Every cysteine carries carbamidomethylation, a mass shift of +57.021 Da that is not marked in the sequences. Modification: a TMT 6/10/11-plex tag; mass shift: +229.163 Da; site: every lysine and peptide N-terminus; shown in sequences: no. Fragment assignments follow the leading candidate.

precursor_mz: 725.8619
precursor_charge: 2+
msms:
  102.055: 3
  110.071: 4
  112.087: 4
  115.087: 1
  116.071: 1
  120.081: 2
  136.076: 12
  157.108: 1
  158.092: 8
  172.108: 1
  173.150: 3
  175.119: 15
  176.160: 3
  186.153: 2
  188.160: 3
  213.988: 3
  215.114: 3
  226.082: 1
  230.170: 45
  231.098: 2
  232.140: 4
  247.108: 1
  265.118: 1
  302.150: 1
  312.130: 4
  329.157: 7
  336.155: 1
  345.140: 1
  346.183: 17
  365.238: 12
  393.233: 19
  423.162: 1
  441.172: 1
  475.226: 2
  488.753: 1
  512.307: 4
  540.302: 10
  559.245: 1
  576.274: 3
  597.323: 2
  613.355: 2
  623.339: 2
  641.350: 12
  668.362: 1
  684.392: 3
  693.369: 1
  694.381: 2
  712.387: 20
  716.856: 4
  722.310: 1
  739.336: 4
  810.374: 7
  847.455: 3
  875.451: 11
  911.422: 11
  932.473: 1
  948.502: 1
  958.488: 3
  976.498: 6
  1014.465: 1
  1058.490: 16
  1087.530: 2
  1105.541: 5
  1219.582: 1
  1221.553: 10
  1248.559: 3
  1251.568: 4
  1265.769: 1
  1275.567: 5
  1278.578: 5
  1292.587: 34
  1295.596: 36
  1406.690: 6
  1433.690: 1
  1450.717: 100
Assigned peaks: immonium E at 102.055, immonium R-NH3 at 112.087, immonium F at 120.081, immonium Y at 136.076, y1-H2O at 157.108, y1-NH3 at 158.092, y1 at 175.119, y2-NH3 at 215.114, intact tag at 230.170, int(TE) at 231.098, y2 at 232.140, int(YT-H2O) at 247.108, int(YT) at 265.118, y3-NH3 at 329.157, int(TAY) at 336.155, int(TEN) at 345.140, y3 at 346.183, a1 at 365.238, b1 at 393.233, y4 at 475.226, a2 at 512.307, b2 at 540.302, y5-NH3 at 559.245, y5 at 576.274, a3 at 613.355, b3-H2O at 623.339, b3 at 641.350, a4 at 684.392, b4-H2O at 694.381, b4 at 712.387, p-H2O++ at 716.856, y6-NH3 at 722.310, y6 at 739.336, y7 at 810.374, a5 at 847.455, b5 at 875.451, y8 at 911.422, a6 at 948.502, b6-H2O at 958.488, b6 at 976.498, y9 at 1058.490, b7-H2O at 1087.530, b7 at 1105.541, b8 at 1219.582, p at 1450.717
ID: YFTAYTENGR - almost certain
Elemental formula: C63[13C]4H96N15[15N]O20; Calculated monoisotopic mass: 1449.7091 Da; Precursor error: +0.1 ppm; Share of listed intensity explained: 73%; Cleavages seen: 9 of 9; Residues the ladder does not order: none

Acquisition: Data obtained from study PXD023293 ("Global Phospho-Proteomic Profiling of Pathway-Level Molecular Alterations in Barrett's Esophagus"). The sample comes from Homo sapiens. Recorded for this sample: material: esophageal biopsy; multiplexed: Barrett's esophagus, paired adjacent normal and non-Barrett's control biopsies. Protein digestion was performed with trypsin. Note that the instrument was Q Exactive HF-X. Note that fragments of known charge are reported as if singly charged.